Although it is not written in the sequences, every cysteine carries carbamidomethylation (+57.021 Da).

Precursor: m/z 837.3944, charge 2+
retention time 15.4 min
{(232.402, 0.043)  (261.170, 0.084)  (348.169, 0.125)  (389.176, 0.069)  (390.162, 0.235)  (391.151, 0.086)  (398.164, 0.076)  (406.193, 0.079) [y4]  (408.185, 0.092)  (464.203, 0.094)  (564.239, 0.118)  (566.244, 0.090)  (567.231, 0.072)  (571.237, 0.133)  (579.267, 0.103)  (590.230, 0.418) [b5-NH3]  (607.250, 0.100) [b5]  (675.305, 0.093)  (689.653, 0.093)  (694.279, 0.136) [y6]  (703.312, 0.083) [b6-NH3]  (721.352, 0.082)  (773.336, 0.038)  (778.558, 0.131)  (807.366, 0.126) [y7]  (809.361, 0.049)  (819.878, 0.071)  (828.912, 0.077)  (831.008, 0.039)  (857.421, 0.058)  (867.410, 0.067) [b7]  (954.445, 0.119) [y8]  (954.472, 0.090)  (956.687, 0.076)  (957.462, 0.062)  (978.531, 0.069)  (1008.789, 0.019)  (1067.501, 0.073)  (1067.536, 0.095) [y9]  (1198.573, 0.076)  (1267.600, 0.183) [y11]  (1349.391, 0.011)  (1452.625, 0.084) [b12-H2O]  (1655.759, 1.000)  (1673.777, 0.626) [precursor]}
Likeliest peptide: QMFAELFLQCDSGK - 0.90
Precursor mass error: +9.2 ppm | Matched intensity: 37% | Bond coverage: 6 of 13 | Protein match: EF-hand calcium-binding domain-containing protein 5 (Efcab5, A0JP43) | Protein positions: 159-172 | Organism: Mus musculus | Precursor neutral mass: 1672.774 Da

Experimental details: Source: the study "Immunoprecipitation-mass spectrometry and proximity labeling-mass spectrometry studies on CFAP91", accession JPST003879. The origin of the sample is Mus musculus. Conditions of this sample: method: nanoLC-MS/MS, timsTOF Pro. The peptides result from digestion with trypsin.